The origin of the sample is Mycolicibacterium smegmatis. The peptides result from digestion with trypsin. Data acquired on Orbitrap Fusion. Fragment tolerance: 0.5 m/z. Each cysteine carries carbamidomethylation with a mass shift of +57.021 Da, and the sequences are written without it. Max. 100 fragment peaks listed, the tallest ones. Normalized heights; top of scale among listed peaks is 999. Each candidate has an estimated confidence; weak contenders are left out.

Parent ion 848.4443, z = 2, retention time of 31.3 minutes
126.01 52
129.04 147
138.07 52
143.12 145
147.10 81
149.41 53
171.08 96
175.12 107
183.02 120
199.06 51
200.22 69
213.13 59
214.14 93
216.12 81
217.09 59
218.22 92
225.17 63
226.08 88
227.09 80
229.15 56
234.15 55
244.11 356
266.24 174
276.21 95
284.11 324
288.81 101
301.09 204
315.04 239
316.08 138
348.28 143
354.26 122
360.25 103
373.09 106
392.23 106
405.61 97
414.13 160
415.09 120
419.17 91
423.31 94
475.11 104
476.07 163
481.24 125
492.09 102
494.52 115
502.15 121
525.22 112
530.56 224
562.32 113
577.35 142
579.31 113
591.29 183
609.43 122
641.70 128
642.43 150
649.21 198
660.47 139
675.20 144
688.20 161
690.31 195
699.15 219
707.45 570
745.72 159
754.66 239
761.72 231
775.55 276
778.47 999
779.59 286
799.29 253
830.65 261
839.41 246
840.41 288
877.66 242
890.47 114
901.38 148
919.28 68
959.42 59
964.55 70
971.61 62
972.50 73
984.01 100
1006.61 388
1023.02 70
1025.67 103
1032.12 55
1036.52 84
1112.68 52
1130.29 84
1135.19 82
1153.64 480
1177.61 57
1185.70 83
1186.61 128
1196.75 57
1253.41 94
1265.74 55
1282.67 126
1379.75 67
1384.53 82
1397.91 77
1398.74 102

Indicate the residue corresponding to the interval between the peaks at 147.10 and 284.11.
The interval measures 137.01 and matches histidine (H), residue mass 137.06.

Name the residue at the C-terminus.
The residue is lysine (K).

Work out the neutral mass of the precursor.
Multiplying (m/z − 1.00728) by 2 gives a neutral mass of 1694.874 Da.

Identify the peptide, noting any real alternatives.
1. VAQDEFEVAGRPIHK (0.99)

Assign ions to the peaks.
129.04 y1-H2O | 143.12 a2 | 147.10 y1 | 171.08 b2 | 266.24 y2-H2O | 284.11 y2 | 414.13 b4 | 525.22 b5-H2O | 577.35 y10^2+ | 690.31 b6 | 707.45 y6 | 778.47 y7 | 779.59 y7 M+1 | 839.41 precursor-H2O^2+ | 877.66 y8 | 890.47 a8 | 901.38 b8-NH3 | 972.50 b9-NH3 | 1006.61 y9 | 1153.64 y10 | 1265.74 y11-NH3 | 1282.67 y11 | 1379.75 y12-H2O

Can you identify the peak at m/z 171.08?
The peak at m/z 171.08 belongs to b2, i.e. the first 2 residues (VA), charge 1+.

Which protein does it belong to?
Cytochrome P450 51 (MSMEG_5863, A0R4K2), residues 328 to 342.

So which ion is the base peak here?
Identity of m/z 778.47: y7 - the last 7 residues (AGRPIHK), charge 1+.